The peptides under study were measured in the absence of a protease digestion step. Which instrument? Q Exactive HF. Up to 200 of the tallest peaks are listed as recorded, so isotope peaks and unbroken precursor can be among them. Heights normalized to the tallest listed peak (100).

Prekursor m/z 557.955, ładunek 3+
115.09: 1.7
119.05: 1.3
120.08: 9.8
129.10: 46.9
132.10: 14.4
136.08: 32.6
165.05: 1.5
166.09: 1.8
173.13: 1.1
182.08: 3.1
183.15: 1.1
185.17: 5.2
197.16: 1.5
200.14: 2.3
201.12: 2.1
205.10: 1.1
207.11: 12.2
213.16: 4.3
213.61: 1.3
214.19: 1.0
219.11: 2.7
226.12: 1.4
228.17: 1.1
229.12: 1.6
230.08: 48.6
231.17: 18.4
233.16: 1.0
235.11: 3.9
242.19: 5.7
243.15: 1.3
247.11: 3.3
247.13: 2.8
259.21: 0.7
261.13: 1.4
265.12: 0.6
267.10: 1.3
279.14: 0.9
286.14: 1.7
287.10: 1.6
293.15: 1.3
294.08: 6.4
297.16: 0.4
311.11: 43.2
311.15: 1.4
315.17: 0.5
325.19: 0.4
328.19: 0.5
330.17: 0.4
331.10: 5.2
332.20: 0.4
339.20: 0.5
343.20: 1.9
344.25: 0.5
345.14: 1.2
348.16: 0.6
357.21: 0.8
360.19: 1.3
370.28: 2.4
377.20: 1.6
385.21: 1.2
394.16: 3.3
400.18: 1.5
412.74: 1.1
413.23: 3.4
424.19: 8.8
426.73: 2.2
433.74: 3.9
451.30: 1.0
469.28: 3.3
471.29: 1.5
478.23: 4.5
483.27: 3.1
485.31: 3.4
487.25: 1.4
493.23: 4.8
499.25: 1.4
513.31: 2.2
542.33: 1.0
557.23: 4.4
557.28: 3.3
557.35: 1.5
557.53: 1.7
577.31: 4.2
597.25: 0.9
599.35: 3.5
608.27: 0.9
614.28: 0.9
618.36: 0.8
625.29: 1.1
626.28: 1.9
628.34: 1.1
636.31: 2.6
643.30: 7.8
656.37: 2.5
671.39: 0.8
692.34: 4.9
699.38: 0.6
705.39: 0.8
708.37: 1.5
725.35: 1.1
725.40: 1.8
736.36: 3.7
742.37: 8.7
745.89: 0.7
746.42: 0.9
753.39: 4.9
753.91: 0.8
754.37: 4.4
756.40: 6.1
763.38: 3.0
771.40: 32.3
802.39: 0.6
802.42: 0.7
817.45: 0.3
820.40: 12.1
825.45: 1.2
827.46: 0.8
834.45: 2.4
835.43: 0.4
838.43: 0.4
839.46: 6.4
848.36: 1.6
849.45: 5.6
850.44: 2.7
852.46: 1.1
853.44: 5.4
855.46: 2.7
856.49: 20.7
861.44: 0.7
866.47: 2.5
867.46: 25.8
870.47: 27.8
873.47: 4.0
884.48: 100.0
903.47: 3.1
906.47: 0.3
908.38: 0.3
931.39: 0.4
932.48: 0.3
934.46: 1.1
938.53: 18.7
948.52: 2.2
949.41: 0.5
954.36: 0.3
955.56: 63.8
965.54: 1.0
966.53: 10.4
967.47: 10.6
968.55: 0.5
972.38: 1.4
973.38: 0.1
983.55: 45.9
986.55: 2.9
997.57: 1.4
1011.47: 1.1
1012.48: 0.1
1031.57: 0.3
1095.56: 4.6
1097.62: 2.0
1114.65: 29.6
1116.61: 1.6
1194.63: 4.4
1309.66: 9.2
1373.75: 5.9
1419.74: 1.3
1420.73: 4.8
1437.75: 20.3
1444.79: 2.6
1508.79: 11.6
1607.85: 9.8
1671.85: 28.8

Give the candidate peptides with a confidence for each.
YAKDVKFGADARALM(+15.99)
Probability correct: 0.99

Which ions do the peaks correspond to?
136.08 Imm-Y, 1671.85 prec, 1437.75 y13, 207.11 a2, 820.40 y8, 1508.79 y14, 967.47 y9, 120.08 Imm-F, 1309.66 y12, 756.40 y8-CH4SO, 1373.75 y13-CH4SO, 692.34 y6, 1420.73 y13-NH3, 478.23 b4, 1194.63 y11, 577.31 y5, 235.11 b2, 903.47 y9-CH4SO, 763.38 y7, 1444.79 y14-CH4SO, 834.45 b7-H2O, 426.73 b7++, 513.31 y5-CH4SO, 261.13 y2-H2O, 1419.74 y13-H2O, 628.34 y6-CH4SO, 852.46 b7, 279.14 y2, 753.91 b14++, 705.39 b6, 745.89 y14-H2O++, 802.39 y8-H2O, 699.38 y7-CH4SO, 835.43 b7-NH3, 1031.57 y10-CH4SO
Further peaks fit a co-eluting peptide: KIKDNGDLVL (2+), giving 132.10 y1, 231.17 y2, 242.19 b2, 344.25 y3, 370.28 b3, 485.31 b4, 599.35 b5, 656.37 b6, 771.40 b7, 873.47 y8, 884.48 b8, 983.55 b9, 986.55 y9